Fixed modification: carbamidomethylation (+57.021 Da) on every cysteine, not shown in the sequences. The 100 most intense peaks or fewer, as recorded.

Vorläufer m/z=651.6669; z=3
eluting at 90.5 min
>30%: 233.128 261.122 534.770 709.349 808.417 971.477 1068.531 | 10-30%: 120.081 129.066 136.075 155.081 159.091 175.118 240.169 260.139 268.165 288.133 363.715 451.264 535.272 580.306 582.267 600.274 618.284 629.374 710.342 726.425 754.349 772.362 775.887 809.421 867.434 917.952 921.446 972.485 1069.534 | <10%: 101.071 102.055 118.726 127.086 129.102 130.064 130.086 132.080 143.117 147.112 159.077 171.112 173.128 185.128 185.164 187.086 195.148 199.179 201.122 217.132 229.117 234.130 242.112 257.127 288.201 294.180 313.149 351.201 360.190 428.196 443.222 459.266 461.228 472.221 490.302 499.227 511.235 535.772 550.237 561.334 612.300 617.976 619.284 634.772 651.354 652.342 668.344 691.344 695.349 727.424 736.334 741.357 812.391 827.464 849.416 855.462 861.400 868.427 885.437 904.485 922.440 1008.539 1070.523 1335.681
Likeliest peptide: TWGTTAPGLPYVEEYIR
Probability: 0.90
Other possibilities: none
Precursor error: +5.6 ppm
Backbone bonds with an ion: 12 of 16
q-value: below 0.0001
Protein match: sulfate adenylyltransferase (AXG93_2767s1070, A0A176VUX1)
Species: Marchantia polymorpha
Measured neutral mass: 1951.979 Da
Peak annotations:
- 1068.531: y8
- 534.770: y8^2+
- 808.417: y6
- 233.128: int(PY-CO)
- 709.349: y5
- 971.477: y7
- 261.122: int(PY)
- 1069.534: y8 isotope
- 600.274: b6-H2O
- 580.306: y4
- 175.118: y1
- 136.075: Y immonium
- 155.081: int(PG)
- 535.272: y8^2+ isotope
- 809.421: y6 isotope
- 972.485: y7 isotope
- 260.139: a2
- 754.349: b8-H2O
- 867.434: b9-H2O
- 159.091: W immonium
- 451.264: y3
- 917.952: y16-NH3^2+
- 288.133: b2
- 772.362: b8
- 618.284: b6
- 268.165: int(PGL)
- 1335.681: y11
- 201.122: int(VE-CO)
- 360.190: int(PYV)
- 668.344: y11^2+
- 885.437: b9
- 102.055: E immonium
- 288.201: y2
- 619.284: b6 isotope
- 127.086: int(PG-CO)
- 229.117: int(VE)
- 143.117: int(GL-CO)
- 617.976: y16^3+
- 234.130: int(PY-CO) isotope
- 535.772: y8^2+ 2nd isotope
- 695.349: y12-NH3^2+
- 691.344: y5-H2O
- 428.196: b4-H2O
- 171.112: int(GL)
- 159.077: int(GT)

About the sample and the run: Sample organism: Marchantia polymorpha. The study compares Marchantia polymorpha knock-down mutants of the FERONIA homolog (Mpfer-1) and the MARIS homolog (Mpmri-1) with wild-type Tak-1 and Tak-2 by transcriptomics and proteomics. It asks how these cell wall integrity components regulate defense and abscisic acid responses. The sample: run type: fraction series; material: thallus with rhizoids; pooled conditions: Tak-1, Tak-2, Mpfer-1, Mpmri-1; extract: strong cation exchange fractionation; fraction: SCX fraction 8. Proteolytic enzyme: trypsin. Setup: Q Exactive Plus, HCD.